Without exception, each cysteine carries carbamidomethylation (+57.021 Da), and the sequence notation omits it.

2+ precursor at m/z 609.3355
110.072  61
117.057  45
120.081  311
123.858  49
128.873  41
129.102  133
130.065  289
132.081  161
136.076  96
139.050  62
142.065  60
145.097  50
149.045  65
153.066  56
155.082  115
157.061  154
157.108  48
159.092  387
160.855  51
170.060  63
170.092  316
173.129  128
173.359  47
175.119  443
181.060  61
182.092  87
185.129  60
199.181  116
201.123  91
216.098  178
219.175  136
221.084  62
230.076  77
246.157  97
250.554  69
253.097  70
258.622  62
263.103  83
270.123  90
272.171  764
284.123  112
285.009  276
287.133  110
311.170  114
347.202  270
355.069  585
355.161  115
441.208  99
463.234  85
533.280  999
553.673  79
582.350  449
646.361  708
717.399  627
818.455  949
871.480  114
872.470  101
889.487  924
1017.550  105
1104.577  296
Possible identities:
  ISQATAIWTAR, 0.99
Mods: none
Formula: C54H88N16O16
Share of listed intensity explained: 54%
Protein: Carboxypeptidase A4 (CPA4, Q9UI42)
Protein positions: 186-196
Organism: Homo sapiens
Observed mass: 1216.656 Da
Order not shown by the fragments: none
Annotation: 157.11 (y1-H2O); 159.09 (imm(W)); 173.13 (a2); 175.12 (y1); 185.13 (internal-AI); 201.12 (b2); 216.10 (internal-SQ); 246.16 (y2); 287.13 (internal-SQA); 311.17 (b3-H2O); 347.20 (y3); 533.28 (y4); 646.36 (y5); 717.40 (y6); 818.46 (y7); 871.48 (b8); 872.47 (y8-NH3); 889.49 (y8); 1017.55 (y9); 1104.58 (y10)

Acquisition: Sampled organism(s): Homo sapiens. Fragment ions were generated by HCD.